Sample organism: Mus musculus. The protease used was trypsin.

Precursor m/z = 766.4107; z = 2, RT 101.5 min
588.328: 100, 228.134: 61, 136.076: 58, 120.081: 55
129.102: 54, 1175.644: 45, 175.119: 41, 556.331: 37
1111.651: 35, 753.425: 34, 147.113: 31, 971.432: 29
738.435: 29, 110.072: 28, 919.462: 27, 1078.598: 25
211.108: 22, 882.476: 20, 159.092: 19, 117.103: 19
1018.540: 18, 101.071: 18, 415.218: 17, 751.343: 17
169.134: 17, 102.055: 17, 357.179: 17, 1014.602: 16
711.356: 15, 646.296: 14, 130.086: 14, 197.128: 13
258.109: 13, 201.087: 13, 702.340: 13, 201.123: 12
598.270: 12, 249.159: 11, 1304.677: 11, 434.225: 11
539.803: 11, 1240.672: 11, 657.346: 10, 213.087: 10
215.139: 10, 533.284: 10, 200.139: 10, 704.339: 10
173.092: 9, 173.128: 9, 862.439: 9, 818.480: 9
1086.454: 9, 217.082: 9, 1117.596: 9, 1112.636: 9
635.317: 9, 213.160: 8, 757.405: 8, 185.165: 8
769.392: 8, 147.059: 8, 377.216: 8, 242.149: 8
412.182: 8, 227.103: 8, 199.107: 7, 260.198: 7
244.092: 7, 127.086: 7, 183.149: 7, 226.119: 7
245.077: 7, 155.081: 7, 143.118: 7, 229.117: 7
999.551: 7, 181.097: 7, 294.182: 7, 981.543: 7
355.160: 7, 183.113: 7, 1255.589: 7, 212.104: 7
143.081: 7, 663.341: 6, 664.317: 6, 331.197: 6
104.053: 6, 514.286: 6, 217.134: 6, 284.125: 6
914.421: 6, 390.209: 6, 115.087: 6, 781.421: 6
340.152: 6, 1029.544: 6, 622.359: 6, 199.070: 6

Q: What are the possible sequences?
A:
1. VQEPPVTNIM[Oxidation]FLK (0.99)

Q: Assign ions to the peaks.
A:
m/z 588.328: y10^2
m/z 228.134: b2
m/z 120.081: immonium F
m/z 129.102: y1-18
m/z 1175.644: y10
m/z 556.331: y10-64^2
m/z 1111.651: y10-64
m/z 147.113: y1
m/z 1078.598: y9
m/z 211.108: b2-17
m/z 882.476: y7
m/z 101.071: immonium Q
m/z 102.055: immonium E
m/z 357.179: b3
m/z 1014.602: y9-64
m/z 130.086: y1-17
m/z 1304.677: y11
m/z 539.803: y9^2
m/z 200.139: a2
m/z 818.480: y7-64
m/z 757.405: precursor-18^2
m/z 260.198: y2
m/z 294.182: PPV internal
m/z 981.543: y8
m/z 355.160: QEP internal
m/z 1255.589: b11-17
m/z 104.053: immonium M
m/z 781.421: y6
m/z 340.152: b3-17
m/z 622.359: PPVTNI internal

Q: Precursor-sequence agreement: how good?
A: The calculated m/z equals 766.4131; accordingly, the error equals -3.1 ppm.

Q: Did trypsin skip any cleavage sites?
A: Count: 0.